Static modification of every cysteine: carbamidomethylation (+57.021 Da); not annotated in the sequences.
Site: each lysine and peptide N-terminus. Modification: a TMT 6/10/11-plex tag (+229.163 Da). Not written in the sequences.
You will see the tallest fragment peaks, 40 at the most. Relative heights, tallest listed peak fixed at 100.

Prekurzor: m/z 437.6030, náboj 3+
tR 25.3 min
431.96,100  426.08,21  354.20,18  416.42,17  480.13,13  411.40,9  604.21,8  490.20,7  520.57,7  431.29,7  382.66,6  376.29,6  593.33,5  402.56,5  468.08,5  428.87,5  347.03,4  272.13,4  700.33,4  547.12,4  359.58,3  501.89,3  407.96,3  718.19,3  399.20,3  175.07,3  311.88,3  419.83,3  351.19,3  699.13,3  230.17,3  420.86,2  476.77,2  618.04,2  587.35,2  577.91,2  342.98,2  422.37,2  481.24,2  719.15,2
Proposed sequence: LHLNNNK
Probability correct: 0.70
Not ruled out: LHINNNK (prob. 0.30)
The I/L forms fit the peaks equally well.
Measured neutral mass: 1309.787 Da
Peak labels under the best match: 354.20 -> b4++ | 359.58 -> y4++ | 376.29 -> y1 | 411.40 -> b5++ | 416.42 -> y5++ | 480.13 -> b2 | 481.24 -> b2 isotope | 490.20 -> y2 | 593.33 -> b3 | 604.21 -> y3 | 718.19 -> y4

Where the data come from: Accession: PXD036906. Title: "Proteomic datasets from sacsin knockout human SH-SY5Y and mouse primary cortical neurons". This sample is of Mus musculus origin. Protease: trypsin. Frag. method: CID. Fragment tolerance: 0.5 m/z.